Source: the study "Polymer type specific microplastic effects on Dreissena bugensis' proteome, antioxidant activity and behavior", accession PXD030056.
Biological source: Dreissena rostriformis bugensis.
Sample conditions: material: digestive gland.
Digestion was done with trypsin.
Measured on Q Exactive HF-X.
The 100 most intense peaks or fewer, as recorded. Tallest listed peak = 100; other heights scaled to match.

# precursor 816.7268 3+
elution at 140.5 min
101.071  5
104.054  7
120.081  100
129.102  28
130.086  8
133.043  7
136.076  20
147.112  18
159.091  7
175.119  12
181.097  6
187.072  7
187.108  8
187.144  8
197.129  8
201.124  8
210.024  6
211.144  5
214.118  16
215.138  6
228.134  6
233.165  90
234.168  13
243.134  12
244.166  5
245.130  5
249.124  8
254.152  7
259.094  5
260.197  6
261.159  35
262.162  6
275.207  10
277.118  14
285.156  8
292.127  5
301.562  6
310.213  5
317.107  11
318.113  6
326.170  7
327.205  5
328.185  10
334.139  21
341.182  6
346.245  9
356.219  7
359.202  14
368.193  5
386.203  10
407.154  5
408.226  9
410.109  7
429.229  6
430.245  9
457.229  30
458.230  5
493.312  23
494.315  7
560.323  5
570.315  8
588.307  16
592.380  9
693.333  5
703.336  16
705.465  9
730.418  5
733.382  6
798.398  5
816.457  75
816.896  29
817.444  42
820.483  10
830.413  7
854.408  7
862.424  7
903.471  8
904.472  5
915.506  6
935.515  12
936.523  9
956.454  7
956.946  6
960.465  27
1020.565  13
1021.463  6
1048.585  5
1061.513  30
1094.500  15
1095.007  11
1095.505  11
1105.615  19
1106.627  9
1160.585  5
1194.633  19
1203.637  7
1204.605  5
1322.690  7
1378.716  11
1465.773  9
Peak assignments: imm M = 104.054, imm F = 120.081, y1-18 = 129.102, y1-17 = 130.086, y1 = 147.112, a2 = 233.165, a2 13C = 234.168, b2 = 261.159, b2 13C = 262.162, y2 = 275.207, internal EGM = 318.113, internal DLV = 328.185, internal FEG = 334.139, y3 = 346.245, b3 = 408.226, internal LDDL = 457.229, internal LDDL 13C = 458.230, y4 = 493.312, y4 13C = 494.315, y5 = 592.380, y6 = 705.465, y14^2+ = 733.382, y7 = 820.483, y16^2+ = 862.424, y8 = 935.515, y8 13C = 936.523, y18^2+ = 956.454, y9 = 1048.585, y20^2+ = 1094.500, y20^2+ 13C = 1095.007, y20^2+ 13C2 = 1095.505, y10 = 1105.615, y10 13C = 1106.627, y13 = 1378.716
Peptide call: FIFEGMEESGSEGLDDLVFAKK (0.99)
Modified residues: none
Precursor error: +0.8 ppm
Share of listed intensity explained: 46%
Cleavages seen: 16 of 21
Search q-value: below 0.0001